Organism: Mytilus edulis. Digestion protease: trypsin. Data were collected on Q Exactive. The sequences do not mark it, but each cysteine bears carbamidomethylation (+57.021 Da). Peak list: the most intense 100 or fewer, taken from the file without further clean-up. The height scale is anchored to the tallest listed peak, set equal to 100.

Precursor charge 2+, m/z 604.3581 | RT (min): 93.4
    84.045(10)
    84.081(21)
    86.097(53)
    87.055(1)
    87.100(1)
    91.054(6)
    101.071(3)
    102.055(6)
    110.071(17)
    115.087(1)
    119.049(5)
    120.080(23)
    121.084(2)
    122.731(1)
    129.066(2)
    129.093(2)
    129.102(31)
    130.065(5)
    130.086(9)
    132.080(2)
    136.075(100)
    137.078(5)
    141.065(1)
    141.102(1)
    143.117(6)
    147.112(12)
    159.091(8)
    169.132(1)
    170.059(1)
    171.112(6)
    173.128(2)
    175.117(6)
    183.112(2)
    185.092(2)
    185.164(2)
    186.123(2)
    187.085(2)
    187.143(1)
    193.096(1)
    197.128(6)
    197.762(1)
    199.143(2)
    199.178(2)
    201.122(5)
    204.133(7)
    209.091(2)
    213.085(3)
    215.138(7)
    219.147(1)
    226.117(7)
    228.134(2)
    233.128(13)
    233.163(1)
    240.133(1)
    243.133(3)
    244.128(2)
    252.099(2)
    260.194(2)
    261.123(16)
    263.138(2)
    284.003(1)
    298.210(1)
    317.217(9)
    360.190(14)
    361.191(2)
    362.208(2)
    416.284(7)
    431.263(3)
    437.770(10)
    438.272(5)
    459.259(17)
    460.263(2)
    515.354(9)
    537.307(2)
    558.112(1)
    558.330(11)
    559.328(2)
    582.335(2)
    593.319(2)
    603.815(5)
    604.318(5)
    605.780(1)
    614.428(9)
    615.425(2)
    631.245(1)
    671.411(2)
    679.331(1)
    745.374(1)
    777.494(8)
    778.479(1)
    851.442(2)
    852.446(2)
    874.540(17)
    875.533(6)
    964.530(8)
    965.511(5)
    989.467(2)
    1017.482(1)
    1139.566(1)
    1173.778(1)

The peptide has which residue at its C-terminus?
Lysine, i.e. K.

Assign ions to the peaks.
147.112 → y1 +K
204.133 → y2 +G
317.217 → y3 +I
416.284 → y4 +V
515.354 → y5 +V
614.428 → y6 +V
874.540 → y8 +PY
437.770 → y8^2
171.112 → b2 +LG
129.102 → y1-H2O
130.086 → y1-NH3
186.123 → y2-H2O
143.117 → a2
199.143 → internal-VV
233.128 → internal-YP-CO
261.123 → internal-YP
263.138 → internal-YV
298.210 → internal-VVV
360.190 → internal-PYV
362.208 → internal-YVV
459.259 → internal-PYVV
558.330 → internal-PYVVV
671.411 → internal-PYVVVI
84.081 → imm K-NH3
86.097 → imm L/I
136.075 → imm Y
87.100 → imm L/I+i
137.078 → imm Y+i
361.191 → internal-PYV+i
438.272 → y8^2+i
460.263 → internal-PYVV+i
559.328 → internal-PYVVV+i

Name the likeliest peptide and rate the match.
* LGYPYVVVIGK - near certain, 99%

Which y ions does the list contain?
y1, y2, y3, y4, y5, y6 and y8.

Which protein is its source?
PARS (MEDL_31350, A0A8S3SLD4), residues 805 to 815.